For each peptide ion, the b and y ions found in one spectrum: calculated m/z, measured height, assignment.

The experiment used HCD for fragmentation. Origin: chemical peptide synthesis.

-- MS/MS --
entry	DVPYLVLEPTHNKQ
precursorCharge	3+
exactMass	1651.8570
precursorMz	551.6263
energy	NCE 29
#m/z	norm. int.	ion
147.076	100	y1
195.111	3	y3^2+
215.103	33	b2
263.640	3	y4^2+
275.171	10	y2
312.155	3	b3
362.690	34	y6^2+
389.214	7	y3
427.212	3	y7^2+
483.754	17	y8^2+
526.273	12	y4
533.288	25	y9^2+
589.830	47	y10^2+
627.321	4	y5
671.362	24	y11^2+
687.371	3	b6
719.888	82	y12^2+
724.374	44	y6
753.901	3	b13^2+
853.416	14	y7
966.500	23	y8
1065.569	13	y9
1178.653	7	y10

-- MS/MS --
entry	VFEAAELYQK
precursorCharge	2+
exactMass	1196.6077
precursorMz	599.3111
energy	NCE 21
#m/z	norm. int.	ion
147.113	10	y1
247.144	81	b2
275.171	5	y2
376.187	27	b3
438.235	13	y3
447.224	15	b4
476.243	7	y8^2+
518.261	9	b5
549.777	23	y9^2+
551.319	12	y4
647.304	6	b6
680.361	20	y5
751.398	34	y6
760.388	6	b7
822.436	49	y7
923.451	3	b8
951.478	100	y8
1051.510	4	b9
1098.547	12	y9

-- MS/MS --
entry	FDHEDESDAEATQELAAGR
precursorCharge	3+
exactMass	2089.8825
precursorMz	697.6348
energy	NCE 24
#m/z	norm. int.	ion
175.119	24	y1
232.140	38	y2
303.178	39	y3
372.704	16	y7^2+
374.215	88	y4
423.227	25	y8^2+
458.746	16	y9^2+
487.299	67	y5
488.170	13	b8^2+
523.689	28	b9^2+
529.204	9	b4
588.210	63	b10^2+
616.341	100	y6
623.728	39	b11^2+
644.231	8	b5
659.815	8	y13^2+
674.252	40	b12^2+
738.281	10	b13^2+
744.400	82	y7
773.274	14	b6
802.803	25	b14^2+
845.448	62	y8
859.345	10	b15^2+
916.485	50	y9
975.333	24	b8
1045.527	9	y10
1046.370	40	b9
1175.412	47	b10
1246.449	31	b11
1347.497	11	b12

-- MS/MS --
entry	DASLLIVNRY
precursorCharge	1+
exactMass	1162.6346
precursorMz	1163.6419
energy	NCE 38
#m/z	norm. int.	ion
187.071	18	b2
274.103	90	b3
338.182	8	y2
387.187	100	b4
452.225	10	y3
500.271	81	b5
551.294	11	y4
613.356	13	b6
664.378	5	y5
712.424	2	b7
777.462	5	y6
982.568	9	b9
1048.615	54	y9

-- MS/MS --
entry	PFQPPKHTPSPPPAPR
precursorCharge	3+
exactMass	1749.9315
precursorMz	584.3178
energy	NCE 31
#m/z	norm. int.	ion
175.119	3	y1
245.128	36	b2
269.161	9	y5^2+
317.687	44	y6^2+
373.187	32	b3
409.730	6	y8^2+
440.262	12	y4
467.251	7	b8^2+
537.314	20	y5
634.367	28	y6
641.357	8	y12^2+
689.883	100	y13^2+
721.399	9	y7
818.452	57	y8
827.447	3	y15^2+
919.500	8	y9
933.494	9	b8
1056.558	2	y10